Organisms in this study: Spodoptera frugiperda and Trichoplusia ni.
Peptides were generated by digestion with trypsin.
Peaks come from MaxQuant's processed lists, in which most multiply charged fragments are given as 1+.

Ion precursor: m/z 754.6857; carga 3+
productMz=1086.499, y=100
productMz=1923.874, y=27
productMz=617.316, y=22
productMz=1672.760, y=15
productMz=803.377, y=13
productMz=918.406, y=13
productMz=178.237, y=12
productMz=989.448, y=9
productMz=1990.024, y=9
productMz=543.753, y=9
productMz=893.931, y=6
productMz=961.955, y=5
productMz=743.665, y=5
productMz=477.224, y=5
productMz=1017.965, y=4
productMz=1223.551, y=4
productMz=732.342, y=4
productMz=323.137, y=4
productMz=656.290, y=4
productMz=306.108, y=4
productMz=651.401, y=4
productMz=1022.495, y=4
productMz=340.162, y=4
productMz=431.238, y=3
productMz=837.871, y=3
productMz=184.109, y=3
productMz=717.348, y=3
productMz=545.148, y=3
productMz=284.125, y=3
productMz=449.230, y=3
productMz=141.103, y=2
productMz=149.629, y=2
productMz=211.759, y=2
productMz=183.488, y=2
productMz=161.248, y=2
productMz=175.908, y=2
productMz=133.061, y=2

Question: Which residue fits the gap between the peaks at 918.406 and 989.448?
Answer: The two peaks differ by 71.042; this matches alanine (A), residue mass 71.037.

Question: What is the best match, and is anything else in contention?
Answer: NPQHLSQFSHPADADWGAGAR - firm

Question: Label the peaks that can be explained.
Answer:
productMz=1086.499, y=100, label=y_11
productMz=1923.874, y=27, label=?
productMz=617.316, y=22, label=y_6
productMz=1672.760, y=15, label=y_16
productMz=803.377, y=13, label=y_8
productMz=918.406, y=13, label=y_9
productMz=178.237, y=12, label=?
productMz=989.448, y=9, label=y_10
productMz=1990.024, y=9, label=?
productMz=543.753, y=9, label=y_11(2+)
productMz=893.931, y=6, label=?
productMz=961.955, y=5, label=y_18(2+)
productMz=743.665, y=5, label=?
productMz=477.224, y=5, label=b_4
productMz=1017.965, y=4, label=?
productMz=1223.551, y=4, label=y_12
productMz=732.342, y=4, label=y_7
productMz=323.137, y=4, label=b_3-NH3
productMz=656.290, y=4, label=?
productMz=306.108, y=4, label=?
productMz=651.401, y=4, label=?
productMz=1022.495, y=4, label=?
productMz=340.162, y=4, label=b_3
productMz=431.238, y=3, label=y_5
productMz=837.871, y=3, label=?
productMz=184.109, y=3, label=a_2
productMz=717.348, y=3, label=?
productMz=545.148, y=3, label=?
productMz=284.125, y=3, label=PAD internal
productMz=449.230, y=3, label=a_4
productMz=141.103, y=2, label=?
productMz=149.629, y=2, label=?
productMz=211.759, y=2, label=?
productMz=183.488, y=2, label=?
productMz=161.248, y=2, label=?
productMz=175.908, y=2, label=?
productMz=133.061, y=2, label=?

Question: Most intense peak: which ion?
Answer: The ion y_11 gives the peak at m/z 1086.499; it corresponds to the last 11 residues (PADADWGAGAR), charge 1+.